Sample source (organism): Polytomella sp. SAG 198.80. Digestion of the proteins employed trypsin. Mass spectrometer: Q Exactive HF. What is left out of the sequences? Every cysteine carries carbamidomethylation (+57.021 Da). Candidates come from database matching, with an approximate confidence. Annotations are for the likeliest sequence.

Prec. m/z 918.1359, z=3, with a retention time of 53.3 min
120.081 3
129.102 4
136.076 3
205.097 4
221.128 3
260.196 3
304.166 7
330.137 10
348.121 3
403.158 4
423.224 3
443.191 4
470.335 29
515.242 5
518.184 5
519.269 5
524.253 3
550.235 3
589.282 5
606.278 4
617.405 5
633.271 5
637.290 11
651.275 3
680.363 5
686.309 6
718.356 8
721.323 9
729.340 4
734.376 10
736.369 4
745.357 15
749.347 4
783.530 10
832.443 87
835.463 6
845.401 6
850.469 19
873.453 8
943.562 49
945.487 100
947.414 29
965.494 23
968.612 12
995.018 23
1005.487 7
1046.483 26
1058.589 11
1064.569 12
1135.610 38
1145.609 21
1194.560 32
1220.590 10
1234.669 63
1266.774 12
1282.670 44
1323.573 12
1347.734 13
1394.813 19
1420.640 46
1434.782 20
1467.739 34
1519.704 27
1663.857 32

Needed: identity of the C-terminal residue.
It is lysine (K).

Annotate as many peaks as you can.
260.196 = y2 +IK | 470.335 = y4 +PL | 617.405 = y5 +F | 943.562 = y9 | 1058.589 = y10 +D | 1145.609 = y11 +S | 1282.670 = y12 +H | 1467.739 = y15 +GGA | 734.376 = y15(2+) | 1663.857 = y17 +PV | 832.443 = y17(2+) | 945.487 = y19(2+) +PE | 995.018 = y20(2+) +V | 205.097 = b2 +FG | 304.166 = b3 +V | 550.235 = b5 +MD | 651.275 = b6 +T | 129.102 = y1-18 | 633.271 = b6-18 | 348.121 = int. MDT | 423.224 = int. VPEP | 519.269 = int. PVGGAH | 120.081 = imm. F

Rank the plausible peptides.
1) FGVMDTIVPEPVGGAHSDPASAFPLIK: 99%

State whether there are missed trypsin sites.
Missed sites: 0.